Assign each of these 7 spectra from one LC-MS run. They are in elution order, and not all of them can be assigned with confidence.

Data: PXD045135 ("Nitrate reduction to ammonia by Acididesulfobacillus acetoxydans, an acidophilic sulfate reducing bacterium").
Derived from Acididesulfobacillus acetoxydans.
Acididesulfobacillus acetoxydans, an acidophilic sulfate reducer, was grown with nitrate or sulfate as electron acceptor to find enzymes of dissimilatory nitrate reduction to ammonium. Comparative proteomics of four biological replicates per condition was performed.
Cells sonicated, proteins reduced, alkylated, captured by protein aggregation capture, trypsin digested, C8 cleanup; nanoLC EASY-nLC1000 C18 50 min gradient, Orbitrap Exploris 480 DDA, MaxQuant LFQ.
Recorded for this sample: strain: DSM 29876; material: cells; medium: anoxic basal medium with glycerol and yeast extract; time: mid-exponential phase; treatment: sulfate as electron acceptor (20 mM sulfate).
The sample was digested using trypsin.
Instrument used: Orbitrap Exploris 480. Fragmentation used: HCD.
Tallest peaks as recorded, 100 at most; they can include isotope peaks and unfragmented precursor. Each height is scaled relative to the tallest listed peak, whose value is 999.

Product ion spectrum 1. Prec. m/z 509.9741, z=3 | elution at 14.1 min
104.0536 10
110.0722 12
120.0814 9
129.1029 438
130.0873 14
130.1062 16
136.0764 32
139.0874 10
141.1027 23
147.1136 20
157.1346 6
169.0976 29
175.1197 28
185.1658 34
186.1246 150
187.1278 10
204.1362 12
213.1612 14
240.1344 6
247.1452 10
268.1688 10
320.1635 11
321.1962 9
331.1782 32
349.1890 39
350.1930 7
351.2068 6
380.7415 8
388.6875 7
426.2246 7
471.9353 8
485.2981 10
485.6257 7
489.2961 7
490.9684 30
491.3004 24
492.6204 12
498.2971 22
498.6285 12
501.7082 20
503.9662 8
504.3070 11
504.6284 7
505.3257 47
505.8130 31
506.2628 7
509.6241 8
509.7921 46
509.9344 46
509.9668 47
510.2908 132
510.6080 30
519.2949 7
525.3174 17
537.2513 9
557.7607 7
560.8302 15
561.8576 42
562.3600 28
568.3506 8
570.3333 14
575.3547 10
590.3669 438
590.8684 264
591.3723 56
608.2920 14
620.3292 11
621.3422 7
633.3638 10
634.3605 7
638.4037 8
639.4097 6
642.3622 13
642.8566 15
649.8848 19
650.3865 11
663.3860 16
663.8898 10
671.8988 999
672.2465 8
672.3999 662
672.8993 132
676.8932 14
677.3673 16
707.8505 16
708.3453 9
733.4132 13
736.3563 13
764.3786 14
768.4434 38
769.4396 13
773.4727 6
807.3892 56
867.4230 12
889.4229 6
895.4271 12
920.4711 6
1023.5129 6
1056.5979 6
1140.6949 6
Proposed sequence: not identified
A peptide near this m/z would explain some peaks: VLAQAGMMAK (2+, m/z 510.27): y1 147.1136, b2 213.1612, y3 349.1890, y5 537.2513, y6 608.2920, y8 807.3892, y9 920.4711

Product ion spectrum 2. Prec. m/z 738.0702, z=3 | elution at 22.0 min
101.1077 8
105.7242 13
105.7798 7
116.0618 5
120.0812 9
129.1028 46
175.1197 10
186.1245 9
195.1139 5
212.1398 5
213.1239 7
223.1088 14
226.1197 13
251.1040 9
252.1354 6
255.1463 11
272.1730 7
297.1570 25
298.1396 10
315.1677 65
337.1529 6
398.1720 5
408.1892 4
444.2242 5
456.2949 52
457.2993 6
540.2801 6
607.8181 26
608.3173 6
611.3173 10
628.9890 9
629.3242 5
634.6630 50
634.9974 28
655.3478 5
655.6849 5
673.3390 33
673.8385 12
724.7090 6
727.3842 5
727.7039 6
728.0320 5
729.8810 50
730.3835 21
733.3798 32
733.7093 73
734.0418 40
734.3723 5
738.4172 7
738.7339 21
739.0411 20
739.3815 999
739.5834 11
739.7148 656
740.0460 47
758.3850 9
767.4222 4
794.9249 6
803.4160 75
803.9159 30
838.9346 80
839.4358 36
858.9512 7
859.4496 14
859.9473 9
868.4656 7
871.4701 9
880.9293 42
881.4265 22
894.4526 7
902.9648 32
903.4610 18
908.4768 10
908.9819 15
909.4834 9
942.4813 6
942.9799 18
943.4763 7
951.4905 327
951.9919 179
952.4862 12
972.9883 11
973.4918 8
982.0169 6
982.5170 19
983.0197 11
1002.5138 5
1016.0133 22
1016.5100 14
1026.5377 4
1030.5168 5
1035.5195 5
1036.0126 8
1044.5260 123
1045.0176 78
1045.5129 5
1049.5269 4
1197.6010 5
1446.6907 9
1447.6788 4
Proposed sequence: unknown

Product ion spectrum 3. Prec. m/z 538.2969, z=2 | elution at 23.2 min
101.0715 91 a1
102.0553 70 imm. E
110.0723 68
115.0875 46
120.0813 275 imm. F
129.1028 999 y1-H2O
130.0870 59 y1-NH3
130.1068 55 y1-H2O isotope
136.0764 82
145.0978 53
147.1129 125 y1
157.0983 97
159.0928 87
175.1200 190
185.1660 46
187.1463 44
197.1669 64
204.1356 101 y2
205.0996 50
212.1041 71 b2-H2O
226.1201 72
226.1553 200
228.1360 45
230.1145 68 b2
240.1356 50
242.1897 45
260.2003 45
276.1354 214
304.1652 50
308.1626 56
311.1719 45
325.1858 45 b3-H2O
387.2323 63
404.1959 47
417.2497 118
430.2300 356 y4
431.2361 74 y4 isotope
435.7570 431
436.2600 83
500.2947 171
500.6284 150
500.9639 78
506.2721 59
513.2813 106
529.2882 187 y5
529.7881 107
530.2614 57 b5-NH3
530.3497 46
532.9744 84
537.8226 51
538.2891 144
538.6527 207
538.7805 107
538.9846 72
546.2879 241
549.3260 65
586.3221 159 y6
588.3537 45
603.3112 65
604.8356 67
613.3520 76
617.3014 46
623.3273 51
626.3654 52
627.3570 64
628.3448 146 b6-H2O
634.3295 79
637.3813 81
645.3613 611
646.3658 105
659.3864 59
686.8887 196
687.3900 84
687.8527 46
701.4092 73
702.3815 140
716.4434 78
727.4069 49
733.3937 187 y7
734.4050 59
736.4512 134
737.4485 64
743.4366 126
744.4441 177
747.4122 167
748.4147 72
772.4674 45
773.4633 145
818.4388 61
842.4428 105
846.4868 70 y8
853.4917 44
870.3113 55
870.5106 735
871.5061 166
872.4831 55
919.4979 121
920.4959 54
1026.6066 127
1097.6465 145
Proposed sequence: QTIFGVPEGK 98%
Modified residues: none | Calculated monoisotopic mass: 1074.5710 Da | Share of listed intensity explained: 27% | Order not shown by the fragments: Q1-T2, P7-E8
Probable second peptide in the scan: KLFQAGVPKVEIER (3+, m/z 538.65): y1 175.1200, b2 242.1897, y2 304.1652, y3 417.2497, y4 546.2879, b5 588.3537, y5 645.3613, b7 744.4441, y7 870.5106

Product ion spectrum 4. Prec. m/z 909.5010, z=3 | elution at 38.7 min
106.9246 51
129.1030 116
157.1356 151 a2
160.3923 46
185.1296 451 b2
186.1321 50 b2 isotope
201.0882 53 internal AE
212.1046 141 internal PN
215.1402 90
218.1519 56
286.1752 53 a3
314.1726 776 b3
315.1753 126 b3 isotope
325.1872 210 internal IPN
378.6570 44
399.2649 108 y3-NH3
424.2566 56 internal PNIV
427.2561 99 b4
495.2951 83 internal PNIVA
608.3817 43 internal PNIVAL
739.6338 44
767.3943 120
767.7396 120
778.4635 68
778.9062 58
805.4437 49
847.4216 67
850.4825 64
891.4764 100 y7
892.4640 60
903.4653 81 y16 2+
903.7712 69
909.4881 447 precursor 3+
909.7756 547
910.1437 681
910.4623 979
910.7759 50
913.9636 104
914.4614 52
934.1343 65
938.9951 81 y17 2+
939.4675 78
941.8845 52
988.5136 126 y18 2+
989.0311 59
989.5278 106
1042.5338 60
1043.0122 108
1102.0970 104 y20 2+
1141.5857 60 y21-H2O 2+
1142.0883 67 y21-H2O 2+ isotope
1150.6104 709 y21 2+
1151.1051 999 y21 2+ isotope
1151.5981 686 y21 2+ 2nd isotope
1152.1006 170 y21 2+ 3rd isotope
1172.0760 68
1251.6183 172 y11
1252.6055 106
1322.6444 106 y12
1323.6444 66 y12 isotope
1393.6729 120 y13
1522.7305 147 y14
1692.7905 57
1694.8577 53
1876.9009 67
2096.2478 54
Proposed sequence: LAEIPNIVALK[Acetyl]EAAGSTDQMSELKR 90%
Modified residues: acetylation on K11 | Calculated monoisotopic mass: 2725.4320 Da | Share of listed intensity explained: 60% | Order not shown by the fragments: L1-A2, N6-I7, L10-K11, G15-D18, Q19-R25

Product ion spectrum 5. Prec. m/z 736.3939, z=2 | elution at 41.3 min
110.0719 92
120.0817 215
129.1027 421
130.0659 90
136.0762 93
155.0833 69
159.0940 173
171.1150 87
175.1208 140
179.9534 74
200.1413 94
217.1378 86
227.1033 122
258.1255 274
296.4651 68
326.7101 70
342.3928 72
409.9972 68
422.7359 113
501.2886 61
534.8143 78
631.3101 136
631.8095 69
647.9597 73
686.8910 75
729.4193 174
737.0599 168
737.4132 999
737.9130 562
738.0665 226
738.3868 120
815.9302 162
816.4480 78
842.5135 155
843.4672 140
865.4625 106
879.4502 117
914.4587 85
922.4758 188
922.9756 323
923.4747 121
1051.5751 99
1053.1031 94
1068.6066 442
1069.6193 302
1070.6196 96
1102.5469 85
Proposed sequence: unknown

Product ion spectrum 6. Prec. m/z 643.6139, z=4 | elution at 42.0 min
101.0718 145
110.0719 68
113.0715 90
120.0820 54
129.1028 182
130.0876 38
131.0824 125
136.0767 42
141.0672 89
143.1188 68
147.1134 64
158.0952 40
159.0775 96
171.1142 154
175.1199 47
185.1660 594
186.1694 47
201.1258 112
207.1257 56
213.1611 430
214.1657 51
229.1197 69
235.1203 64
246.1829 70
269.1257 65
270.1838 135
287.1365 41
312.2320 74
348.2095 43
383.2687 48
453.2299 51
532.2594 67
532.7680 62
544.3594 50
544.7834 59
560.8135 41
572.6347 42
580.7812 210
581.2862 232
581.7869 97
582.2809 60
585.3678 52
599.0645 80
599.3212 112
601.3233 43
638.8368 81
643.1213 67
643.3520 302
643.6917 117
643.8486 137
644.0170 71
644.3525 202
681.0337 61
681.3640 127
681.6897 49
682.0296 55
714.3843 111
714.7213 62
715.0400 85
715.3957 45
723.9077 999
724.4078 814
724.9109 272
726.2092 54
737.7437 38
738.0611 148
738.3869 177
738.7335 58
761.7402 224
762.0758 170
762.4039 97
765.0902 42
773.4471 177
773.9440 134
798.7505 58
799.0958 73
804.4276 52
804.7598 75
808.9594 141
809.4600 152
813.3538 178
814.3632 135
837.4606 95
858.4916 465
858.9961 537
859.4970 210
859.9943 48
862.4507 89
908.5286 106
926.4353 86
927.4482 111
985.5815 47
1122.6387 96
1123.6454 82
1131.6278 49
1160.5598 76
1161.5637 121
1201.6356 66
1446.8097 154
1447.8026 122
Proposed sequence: no reliable match

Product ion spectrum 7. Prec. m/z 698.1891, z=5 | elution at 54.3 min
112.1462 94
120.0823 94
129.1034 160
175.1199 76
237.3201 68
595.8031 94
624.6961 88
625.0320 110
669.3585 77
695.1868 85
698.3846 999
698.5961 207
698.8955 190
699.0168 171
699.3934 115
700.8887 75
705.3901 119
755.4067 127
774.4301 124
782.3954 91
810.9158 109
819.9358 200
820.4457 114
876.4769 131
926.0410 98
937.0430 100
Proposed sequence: unidentified